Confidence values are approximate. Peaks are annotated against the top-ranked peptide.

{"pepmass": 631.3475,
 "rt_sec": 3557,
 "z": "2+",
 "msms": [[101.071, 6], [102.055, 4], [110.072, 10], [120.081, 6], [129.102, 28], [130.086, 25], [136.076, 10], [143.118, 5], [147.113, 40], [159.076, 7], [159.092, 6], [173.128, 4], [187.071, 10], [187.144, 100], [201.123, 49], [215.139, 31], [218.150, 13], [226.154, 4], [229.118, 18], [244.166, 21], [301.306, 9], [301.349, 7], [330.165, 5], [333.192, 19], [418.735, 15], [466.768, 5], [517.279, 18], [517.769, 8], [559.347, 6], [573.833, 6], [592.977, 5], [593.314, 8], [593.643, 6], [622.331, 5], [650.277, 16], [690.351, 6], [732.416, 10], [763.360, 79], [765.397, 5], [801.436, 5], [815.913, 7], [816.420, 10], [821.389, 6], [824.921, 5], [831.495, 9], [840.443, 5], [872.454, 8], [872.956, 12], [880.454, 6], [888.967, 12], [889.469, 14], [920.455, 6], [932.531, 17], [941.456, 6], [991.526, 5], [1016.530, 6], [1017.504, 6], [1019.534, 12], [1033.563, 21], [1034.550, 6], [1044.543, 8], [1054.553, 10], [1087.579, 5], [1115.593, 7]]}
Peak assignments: 147.113 [y1 +K], 218.150 [y2 +A], 732.416 [y6], 831.495 [y7 +V], 932.531 [y8 +T], 466.768 [y8²⁺], 1033.563 [y9 +T], 573.833 [y10²⁺ +L], 229.118 [b2 +DL], 330.165 [b3 +T], 1044.543 [b9], 1115.593 [b10 +A], 129.102 [y1-H2O], 130.086 [y1-NH3], 201.123 [a2]
First choice: DLTTVNRMLAK
Conf.: firm, 99%
PTMs: none
Matched intensity: 31%
Backbone bonds with an ion: 7 of 10
Organism: Mus musculus
Precursor neutral mass: 1260.680 Da
Stretches of unproven order: N6-L9

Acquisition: The sample was taken from Mus musculus. Sample conditions: strain: C57BL/10J; extract: SDS lysate, MED FASP LysC and trypsin digest. Peptides were generated by digestion with trypsin. The spectra come from Q Exactive HF, and fragmentation was by HCD.